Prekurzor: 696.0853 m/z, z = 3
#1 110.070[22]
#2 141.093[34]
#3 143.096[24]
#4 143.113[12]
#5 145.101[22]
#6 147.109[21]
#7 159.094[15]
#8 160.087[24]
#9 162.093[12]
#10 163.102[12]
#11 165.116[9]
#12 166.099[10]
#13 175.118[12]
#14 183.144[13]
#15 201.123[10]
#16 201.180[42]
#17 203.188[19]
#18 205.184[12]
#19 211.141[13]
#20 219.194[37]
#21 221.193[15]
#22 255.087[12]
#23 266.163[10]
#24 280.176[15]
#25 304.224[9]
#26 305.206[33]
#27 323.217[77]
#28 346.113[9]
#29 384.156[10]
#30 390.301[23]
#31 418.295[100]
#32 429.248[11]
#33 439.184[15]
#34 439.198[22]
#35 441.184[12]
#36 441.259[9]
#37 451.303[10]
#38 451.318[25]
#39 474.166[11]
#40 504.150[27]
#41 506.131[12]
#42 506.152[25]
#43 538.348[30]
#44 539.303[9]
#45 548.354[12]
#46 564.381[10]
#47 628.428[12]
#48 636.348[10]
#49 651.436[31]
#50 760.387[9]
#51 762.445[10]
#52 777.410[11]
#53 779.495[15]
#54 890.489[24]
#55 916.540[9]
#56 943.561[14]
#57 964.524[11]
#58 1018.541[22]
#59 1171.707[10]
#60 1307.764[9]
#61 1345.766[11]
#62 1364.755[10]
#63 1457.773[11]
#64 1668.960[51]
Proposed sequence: [+304.2054]-IPLLSDLNHQISK[+304.2054] (high, 99%)
Monoisotopic mass: 2085.2407 Da | Mass error: -3.2 ppm | Matched intensity: 28% | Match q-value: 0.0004 | From protein: Peroxiredoxin-4 (Prdx4, O08807) | Location: 177-189 | Taxon: Mus musculus | Observed mass: 2085.234 Da
Labelled peaks:
mz,ion
451.318,y1
538.348,y2
651.436,y3
779.495,y4
916.540,y5
1668.960,y12
418.295,b1
628.428,b3
943.561,b6
1307.764,b9
390.301,a1
110.070,H immonium

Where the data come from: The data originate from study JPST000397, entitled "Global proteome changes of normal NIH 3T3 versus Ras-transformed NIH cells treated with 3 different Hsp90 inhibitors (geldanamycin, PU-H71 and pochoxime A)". The biological source of the sample is Mus musculus. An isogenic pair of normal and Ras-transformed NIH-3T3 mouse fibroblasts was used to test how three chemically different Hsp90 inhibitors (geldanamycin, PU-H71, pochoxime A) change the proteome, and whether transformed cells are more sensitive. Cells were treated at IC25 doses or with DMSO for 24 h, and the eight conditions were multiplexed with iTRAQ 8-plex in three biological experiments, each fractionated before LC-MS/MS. The sample: material: cultured fibroblast cells; time: 24 h treatment; medium: DMEM with 10% fetal bovine serum; mixed in run: normal NIH-3T3 and Ras-transformed NIH-3T3 cells treated with vehicle (DMSO), geldanamycin, PU-H71 or pochoxime A. The peptides come from proteins digested with trypsin. What were the spectra measured on? TripleTOF 5600.